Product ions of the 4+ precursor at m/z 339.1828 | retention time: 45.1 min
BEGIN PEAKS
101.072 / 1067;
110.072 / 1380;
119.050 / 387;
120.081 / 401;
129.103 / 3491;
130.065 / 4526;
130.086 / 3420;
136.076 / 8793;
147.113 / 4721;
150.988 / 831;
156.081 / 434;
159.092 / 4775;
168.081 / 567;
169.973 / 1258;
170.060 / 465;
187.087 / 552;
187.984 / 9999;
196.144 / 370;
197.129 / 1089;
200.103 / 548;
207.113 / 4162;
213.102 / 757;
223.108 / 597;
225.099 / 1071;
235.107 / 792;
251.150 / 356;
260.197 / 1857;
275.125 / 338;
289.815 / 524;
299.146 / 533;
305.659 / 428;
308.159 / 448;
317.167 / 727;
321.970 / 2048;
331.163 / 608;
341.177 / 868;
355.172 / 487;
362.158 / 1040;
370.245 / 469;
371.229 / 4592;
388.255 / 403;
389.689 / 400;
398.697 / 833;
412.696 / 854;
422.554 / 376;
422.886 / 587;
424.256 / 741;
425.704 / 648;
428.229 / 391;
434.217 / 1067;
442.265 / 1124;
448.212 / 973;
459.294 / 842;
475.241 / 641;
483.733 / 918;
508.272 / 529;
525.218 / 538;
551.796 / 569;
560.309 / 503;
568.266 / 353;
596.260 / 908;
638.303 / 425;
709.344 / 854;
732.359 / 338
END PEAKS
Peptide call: AYSHHLWAQIK
P(correct): 99%
Runners-up: none
Modifications: none; Precursor error: +2.3 ppm; Explained intensity: 61%; Cleavages seen: 8 of 10; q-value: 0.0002; Species: Pristionchus pacificus; Residues the ladder does not order: S3-H5
Peaks accounted for:
m/z 101.072: Imm-Q
m/z 110.072: Imm-H
m/z 129.103: y1-H2O
m/z 130.086: y1-NH3
m/z 136.076: Imm-Y
m/z 147.113: y1
m/z 159.092: Imm-W
m/z 200.103: int(AQ)
m/z 207.113: a2
m/z 225.099: int(SH)
m/z 235.107: b2
m/z 251.150: int(HL)
m/z 260.197: y2
m/z 275.125: int(HH)
m/z 299.146: b7³⁺
m/z 355.172: b6²⁺
m/z 362.158: int(SHH)
m/z 370.245: y3-H2O
m/z 371.229: y3-NH3
m/z 388.255: y3
m/z 428.229: y10³⁺
m/z 442.265: y4-NH3
m/z 448.212: b7²⁺
m/z 459.294: y4
m/z 475.241: int(SHHL)
m/z 483.733: b8²⁺
m/z 508.272: y8-NH3²⁺
m/z 525.218: int(YSHH)
m/z 551.796: y9-NH3²⁺
m/z 560.309: y9²⁺
m/z 568.266: a5
m/z 596.260: b5
m/z 709.344: b6

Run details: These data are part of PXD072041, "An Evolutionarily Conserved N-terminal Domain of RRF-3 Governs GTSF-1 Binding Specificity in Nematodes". The study covers Caenorhabditis briggsae and Pristionchus pacificus. Conditions of this sample: material: whole animals (gravid adults); genotype: wild type; treatment: IgG control (rabbit IgG); time: adult; extract: immunoprecipitation. Proteolysis was carried out with trypsin. For these measurements the instrument was Q Exactive Plus and fragmentation was done by HCD.